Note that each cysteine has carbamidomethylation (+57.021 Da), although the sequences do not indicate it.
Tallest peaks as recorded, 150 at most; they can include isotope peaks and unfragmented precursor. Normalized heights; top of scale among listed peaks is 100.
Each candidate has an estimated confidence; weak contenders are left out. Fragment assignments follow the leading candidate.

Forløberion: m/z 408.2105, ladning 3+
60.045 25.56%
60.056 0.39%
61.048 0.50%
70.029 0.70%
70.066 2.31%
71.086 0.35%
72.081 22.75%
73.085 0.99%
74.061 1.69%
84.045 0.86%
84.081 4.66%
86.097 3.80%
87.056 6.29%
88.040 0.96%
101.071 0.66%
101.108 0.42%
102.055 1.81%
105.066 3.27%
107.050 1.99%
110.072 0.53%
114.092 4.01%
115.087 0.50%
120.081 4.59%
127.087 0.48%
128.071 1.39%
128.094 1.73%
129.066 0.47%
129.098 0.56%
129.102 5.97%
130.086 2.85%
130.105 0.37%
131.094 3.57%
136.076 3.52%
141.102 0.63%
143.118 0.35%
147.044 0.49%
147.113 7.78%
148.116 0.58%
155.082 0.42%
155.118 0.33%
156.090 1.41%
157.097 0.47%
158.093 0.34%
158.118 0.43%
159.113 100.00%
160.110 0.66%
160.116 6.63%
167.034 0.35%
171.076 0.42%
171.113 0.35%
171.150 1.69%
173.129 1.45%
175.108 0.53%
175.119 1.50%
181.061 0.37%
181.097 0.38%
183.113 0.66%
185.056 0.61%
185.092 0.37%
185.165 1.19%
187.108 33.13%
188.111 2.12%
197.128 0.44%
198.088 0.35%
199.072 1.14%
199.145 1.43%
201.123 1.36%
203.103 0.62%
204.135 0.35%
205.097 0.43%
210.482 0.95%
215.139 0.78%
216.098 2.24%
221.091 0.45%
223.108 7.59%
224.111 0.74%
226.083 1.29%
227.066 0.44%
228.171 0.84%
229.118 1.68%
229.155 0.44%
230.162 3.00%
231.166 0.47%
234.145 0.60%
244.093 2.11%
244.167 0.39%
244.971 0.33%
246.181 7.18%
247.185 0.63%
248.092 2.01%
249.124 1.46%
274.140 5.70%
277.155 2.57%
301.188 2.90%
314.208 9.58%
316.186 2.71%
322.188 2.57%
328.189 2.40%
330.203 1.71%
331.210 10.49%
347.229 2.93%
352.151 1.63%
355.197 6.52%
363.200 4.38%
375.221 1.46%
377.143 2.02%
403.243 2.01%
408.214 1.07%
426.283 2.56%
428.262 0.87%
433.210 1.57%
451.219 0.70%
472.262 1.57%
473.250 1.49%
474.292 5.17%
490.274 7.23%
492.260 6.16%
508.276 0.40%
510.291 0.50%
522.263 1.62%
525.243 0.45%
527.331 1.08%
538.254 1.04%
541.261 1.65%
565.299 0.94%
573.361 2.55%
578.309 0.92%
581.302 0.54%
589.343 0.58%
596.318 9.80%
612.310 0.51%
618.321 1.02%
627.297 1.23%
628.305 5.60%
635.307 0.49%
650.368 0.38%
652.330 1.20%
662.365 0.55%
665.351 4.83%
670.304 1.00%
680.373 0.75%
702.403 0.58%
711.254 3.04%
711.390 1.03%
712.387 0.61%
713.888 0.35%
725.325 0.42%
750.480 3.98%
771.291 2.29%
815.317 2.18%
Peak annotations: 60.045: imm. S, 61.048: imm. S iso1, 74.061: imm. T, 86.097: imm. L/I, 87.056: imm. N, 136.076: imm. Y, 155.082: b2-H2O+, 158.093: y1-NH3+, 175.119: y1+, 316.186: y6++, 408.214: precursor+++, 702.403: y7+
Interpretation: ATANYANSALAR
How sure: weak
Precursor neutral mass: 1221.610 Da

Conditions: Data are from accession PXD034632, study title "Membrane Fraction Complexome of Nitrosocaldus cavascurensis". The sample was sourced from Candidatus Nitrosocaldus cavascurensis. The study investigates the subunit composition of the archaeal ammonia monooxygenase (AMO) complex using blue-native PAGE complexome profiling of membrane protein complexes. This dataset covers the thermophilic ammonia-oxidizing archaeon Nitrosocaldus cavascurensis, grown as a bioreactor batch culture; selected gel bands from one membrane preparation were analysed by mass spectrometry. Conditions of this sample: material: cell membrane fraction; medium: freshwater medium with 1 mM ammonium chloride and 1 mM pyruvate; setting: bioreactor batch culture at 68 °C, pH 7.0; extract: n-dodecyl-beta-D-maltoside solubilized membrane proteins, blue-native PAGE gel bands. The enzyme used for digestion was trypsin. The mass spectrometer used for acquisition was Q Exactive HF. Processing: isotope clusters collapsed and converted to charge 1; other peaks left as measured.